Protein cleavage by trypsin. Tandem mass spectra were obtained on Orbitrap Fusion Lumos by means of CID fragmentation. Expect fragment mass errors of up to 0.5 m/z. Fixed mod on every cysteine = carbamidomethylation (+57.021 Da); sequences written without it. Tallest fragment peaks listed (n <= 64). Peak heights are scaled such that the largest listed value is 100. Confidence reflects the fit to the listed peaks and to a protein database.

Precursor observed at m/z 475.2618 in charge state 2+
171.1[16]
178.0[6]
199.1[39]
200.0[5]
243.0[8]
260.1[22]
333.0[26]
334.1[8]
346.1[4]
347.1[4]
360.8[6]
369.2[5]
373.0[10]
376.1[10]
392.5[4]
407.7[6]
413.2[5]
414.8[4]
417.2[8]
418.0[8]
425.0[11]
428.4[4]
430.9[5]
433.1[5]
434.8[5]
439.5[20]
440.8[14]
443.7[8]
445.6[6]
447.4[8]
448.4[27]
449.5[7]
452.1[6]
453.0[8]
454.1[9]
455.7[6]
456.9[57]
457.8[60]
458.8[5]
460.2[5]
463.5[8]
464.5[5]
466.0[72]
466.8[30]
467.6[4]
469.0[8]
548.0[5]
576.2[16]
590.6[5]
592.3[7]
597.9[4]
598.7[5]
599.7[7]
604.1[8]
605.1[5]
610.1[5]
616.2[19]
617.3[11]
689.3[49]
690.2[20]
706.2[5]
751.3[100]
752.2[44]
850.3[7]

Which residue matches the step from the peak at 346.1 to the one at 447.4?
Gap of 101.3 observed, consistent with residue mass 101.0 for threonine (T).

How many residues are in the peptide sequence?
It has 8 residues.

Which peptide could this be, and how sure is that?
VVFTCVPK (prob. 95%)

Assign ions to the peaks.
604.1 y5+, 751.3 y6+, 376.1 y6++, 850.3 y7+, 199.1 b2+, 346.1 b3+, 447.4 b4+, 706.2 b6+, 171.1 a2+, 466.0 prec-H2O++, 752.2 y6+ M+1